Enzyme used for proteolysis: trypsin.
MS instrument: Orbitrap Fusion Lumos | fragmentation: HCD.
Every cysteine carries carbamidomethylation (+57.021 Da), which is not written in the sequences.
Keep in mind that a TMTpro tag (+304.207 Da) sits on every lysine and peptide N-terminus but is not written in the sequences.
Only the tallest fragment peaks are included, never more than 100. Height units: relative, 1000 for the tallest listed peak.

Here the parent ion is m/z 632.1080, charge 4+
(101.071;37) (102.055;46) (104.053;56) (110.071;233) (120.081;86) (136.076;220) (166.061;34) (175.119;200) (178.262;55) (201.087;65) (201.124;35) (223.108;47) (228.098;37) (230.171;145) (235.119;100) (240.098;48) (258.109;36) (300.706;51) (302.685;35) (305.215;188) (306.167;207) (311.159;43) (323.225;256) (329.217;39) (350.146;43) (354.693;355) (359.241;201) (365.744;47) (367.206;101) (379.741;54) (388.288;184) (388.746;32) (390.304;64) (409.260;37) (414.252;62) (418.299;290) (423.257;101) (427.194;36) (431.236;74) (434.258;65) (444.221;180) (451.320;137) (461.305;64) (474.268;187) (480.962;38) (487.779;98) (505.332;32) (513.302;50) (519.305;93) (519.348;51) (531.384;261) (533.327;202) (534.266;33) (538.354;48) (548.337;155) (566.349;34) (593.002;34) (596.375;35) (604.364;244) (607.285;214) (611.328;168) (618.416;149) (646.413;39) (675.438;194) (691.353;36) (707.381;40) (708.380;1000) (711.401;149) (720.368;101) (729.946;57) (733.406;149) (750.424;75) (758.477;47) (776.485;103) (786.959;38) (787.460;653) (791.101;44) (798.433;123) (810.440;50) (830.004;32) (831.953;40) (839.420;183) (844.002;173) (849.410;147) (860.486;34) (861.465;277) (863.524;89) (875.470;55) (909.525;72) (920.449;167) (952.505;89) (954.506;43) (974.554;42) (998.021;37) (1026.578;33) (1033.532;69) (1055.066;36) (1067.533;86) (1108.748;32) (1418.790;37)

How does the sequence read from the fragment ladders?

The neutral mass of the precursor (m/z 632.1080, 4+) is 2524.403 Da.

y series, C-terminal residue first, counted from water plus a proton (19.018):
y1 175.119: +156.101 = R
y3 359.241: +184.122 = a mass that would fit A + L/I
y4 474.268: +115.027 = D
y5 611.328: +137.060 = H
y6 708.380: +97.052 = P
y7 839.420: +131.040 = M
y8 952.505: +113.085 = L/I
y9 1067.533: +115.028 = D
Step from the final y ion to the whole peptide (MH+): 1457.88 = an unread stretch

The b series goes from the N-terminus, and its starting value is a proton (1.007):
b1 418.299: +417.292 = L/I with the terminal +304.21
b2 531.384: +113.085 = L/I
b3 618.416: +87.032 = S
b4 675.438: +57.022 = G
b5 776.485: +101.047 = T
b6 863.524: +87.039 = S
b7 1026.578: +163.054 = Y

The complement of y 1067.533 lies 432.31 from b 1026.578: K(+304.21)

Reading, N- to C-terminus: LLSGTSYKDLMPHD<gap 184.122>R (unresolved stretches are given as masses). L is written for L/I.

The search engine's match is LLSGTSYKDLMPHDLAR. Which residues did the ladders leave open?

The gap of 184.122 is LA, calculated 184.121.
Its calculated mass is 2524.397 Da, and the precursor gives 2524.403.

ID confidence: near certain, 99%
Annotation: {"immonium M": 104.053, "immonium H": 110.071, "immonium Y": 136.076, "y(1)": 175.119, "int(LS)": 201.124, "int(PH)": 235.119, "intact tag": 305.215, "y(5)^2+": 306.167, "int(PHD)": 350.146, "y(6)^2+": 354.693, "y(3)": 359.241, "a(1)": 390.304, "b(1)": 418.299, "y(4)": 474.268, "b(2)": 531.384, "y(9)^2+": 534.266, "int(KD)": 548.337, "int(YK)": 596.375, "y(5)": 611.328, "b(3)": 618.416, "b(4)": 675.438, "y(6)-NH3": 691.353, "y(6)": 708.380, "int(YKD)": 711.401, "b(8)^2+": 729.946, "y(10)^2+": 750.424, "b(5)-H2O": 758.477, "b(5)": 776.485, "b(9)^2+": 787.460, "int(SYKD)": 798.433, "y(11)^2+": 831.953, "y(7)": 839.420, "b(10)^2+": 844.002, "b(6)": 863.524, "y(12)^2+": 875.470, "b(11)^2+": 909.525, "y(8)": 952.505, "y(14)^2+": 954.506, "y(15)^2+": 998.021, "b(7)": 1026.578, "y(9)": 1067.533}